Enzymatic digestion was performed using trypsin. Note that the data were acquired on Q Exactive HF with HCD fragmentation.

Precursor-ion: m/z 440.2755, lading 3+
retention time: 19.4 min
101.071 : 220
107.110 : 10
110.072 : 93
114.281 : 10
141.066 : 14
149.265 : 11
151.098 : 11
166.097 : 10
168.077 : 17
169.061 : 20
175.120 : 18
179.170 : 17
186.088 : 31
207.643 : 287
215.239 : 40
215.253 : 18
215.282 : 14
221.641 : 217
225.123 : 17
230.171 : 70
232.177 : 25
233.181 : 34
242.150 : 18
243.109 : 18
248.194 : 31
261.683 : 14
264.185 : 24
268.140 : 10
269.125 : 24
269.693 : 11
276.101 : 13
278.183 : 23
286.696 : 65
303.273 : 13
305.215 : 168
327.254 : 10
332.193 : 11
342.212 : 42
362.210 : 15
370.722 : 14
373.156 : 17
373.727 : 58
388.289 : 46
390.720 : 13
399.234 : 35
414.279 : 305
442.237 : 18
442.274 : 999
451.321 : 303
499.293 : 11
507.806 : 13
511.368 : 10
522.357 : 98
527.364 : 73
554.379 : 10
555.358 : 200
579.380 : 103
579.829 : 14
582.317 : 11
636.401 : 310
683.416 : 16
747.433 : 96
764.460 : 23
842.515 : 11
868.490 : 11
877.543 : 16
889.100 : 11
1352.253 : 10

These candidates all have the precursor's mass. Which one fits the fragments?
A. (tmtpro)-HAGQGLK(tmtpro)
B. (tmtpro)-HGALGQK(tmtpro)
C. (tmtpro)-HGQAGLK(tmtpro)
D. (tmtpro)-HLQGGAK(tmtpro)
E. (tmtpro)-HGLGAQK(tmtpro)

Best fit: D
Matched b and y ions per candidate: 5 for A, 11 for B, 6 for C, 16 for D and 8 for E.

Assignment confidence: 98%
Identified fragments: 442.274 [b1]; 636.401 [y4]; 414.279 [a1]; 451.321 [y1]; 101.071 [imm Q]; 221.641 [b1^2+]; 555.358 [b2]; 305.215 [whole tag]; 579.380 [y3]; 522.357 [y2]; 747.433 [y5-17]; 110.072 [imm H]; 527.364 [a2]; 342.212 [b3^2+]; 399.234 [b5^2+]; 186.088 [int(QG)]; 764.460 [y5]; 278.183 [b2^2+]; 243.109 [int(QGG)]; 242.150 [int(LQ)]; 877.543 [y6]; 683.416 [b3]; 362.210 [b4-17^2+]; 261.683 [y2^2+]; 370.722 [b4^2+]; 390.720 [b5-17^2+]; 868.490 [b6]